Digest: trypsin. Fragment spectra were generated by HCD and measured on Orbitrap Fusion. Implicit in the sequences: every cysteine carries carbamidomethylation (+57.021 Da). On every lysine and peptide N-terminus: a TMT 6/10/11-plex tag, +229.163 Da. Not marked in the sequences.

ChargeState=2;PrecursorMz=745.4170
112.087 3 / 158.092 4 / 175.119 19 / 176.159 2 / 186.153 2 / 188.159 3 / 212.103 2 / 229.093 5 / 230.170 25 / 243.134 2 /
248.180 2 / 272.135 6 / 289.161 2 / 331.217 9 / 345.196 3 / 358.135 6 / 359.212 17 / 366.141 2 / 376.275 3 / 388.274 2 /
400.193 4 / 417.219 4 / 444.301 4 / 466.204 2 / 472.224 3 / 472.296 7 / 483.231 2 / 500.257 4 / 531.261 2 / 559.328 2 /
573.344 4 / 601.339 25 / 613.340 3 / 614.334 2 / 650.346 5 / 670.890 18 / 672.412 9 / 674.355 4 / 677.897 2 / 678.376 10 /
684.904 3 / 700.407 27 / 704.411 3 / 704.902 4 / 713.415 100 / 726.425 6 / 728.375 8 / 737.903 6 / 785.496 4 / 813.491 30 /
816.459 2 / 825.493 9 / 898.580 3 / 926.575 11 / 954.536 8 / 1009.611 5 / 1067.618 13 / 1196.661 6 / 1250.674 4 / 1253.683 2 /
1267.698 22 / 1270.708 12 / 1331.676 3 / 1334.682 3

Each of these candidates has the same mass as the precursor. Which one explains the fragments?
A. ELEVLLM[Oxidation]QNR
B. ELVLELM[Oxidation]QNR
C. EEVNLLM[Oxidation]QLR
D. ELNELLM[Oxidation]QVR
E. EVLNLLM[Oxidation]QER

(A)
Tally of matched b and y ions: 9 for A, 7 for B, 2 for C, 3 for D and 2 for E.

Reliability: firm
Ions assigned:
| m/z | ion |
|---|---|
| 175.119 | y1 |
| 289.161 | y2 |
| 417.219 | y3 |
| 359.212 | b1 |
| 472.296 | b2 |
| 601.339 | b3 |
| 700.407 | b4 |
| 813.491 | b5 |
| 926.575 | b6 |
| 158.092 | y1-NH3 |
| 272.135 | y2-NH3 |
| 400.193 | y3-NH3 |
| 500.257 | y4-CH4SO |
| 613.340 | y5-CH4SO |
| 726.425 | y6-CH4SO |
| 825.493 | y7-CH4SO |
| 954.536 | y8-CH4SO |
| 1067.618 | y9-CH4SO |
| 1009.611 | b7-CH4SO |
| 331.217 | a1 |
| 444.301 | a2 |
| 573.344 | a3 |
| 672.412 | a4 |
| 785.496 | a5 |
| 898.580 | a6 |
| 713.415 | precursor-CH4SO++ |
| 112.087 | R-NH3 immonium |
| 230.170 | cleaved tag |